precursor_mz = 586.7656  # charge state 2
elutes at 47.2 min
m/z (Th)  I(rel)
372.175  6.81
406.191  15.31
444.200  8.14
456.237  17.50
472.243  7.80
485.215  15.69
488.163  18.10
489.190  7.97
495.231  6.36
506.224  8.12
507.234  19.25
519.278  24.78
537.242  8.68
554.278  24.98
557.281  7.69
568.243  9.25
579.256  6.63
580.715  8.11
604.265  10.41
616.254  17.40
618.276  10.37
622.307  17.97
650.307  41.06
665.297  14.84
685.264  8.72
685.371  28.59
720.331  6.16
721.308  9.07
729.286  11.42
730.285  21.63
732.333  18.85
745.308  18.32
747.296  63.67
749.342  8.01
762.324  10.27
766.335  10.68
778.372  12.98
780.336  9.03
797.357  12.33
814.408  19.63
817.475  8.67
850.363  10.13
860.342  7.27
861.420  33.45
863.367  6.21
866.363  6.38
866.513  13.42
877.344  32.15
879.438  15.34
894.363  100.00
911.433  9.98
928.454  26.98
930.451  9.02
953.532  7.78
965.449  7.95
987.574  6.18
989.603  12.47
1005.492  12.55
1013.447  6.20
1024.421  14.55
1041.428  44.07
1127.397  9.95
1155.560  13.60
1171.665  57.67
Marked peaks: 557.281 -> y4, 685.371 -> y5 +K, 814.408 -> y6 +E, 928.454 -> y7 +N, 488.163 -> b4, 616.254 -> b5 +K, 747.296 -> b6 +M, 894.363 -> b7 +F, 1041.428 -> b8 +F, 911.433 -> y7-NH3, 729.286 -> b6-H2O, 877.344 -> b7-NH3, 866.363 -> a7, 1013.447 -> a8, 554.278 -> internal KMFF
Interpretation: DENEKMFFL
How sure: 0.99
Chemical formula: C53H77N11O17S
Precursor mass error: -4.5 ppm
Share of listed intensity explained: 39%
Protein's organism: Homo sapiens
Residues the ladder does not order: D1-E2
Probably mixed in: SPAVERLISSL (2+), giving 817.475 -> y7, 866.513 -> b8, 953.532 -> b9, 987.574 -> y9

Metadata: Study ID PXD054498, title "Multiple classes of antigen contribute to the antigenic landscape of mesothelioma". Species sampled: Homo sapiens. Sample details: material: pleural effusion cells; clinical group: epithelioid malignant pleural mesothelioma; extract: HLA class I peptides (W6/32 immunoprecipitation). The peptides were not produced by a protease digestion step. Analysis was carried out on Bruker Daltonics timsTOF series.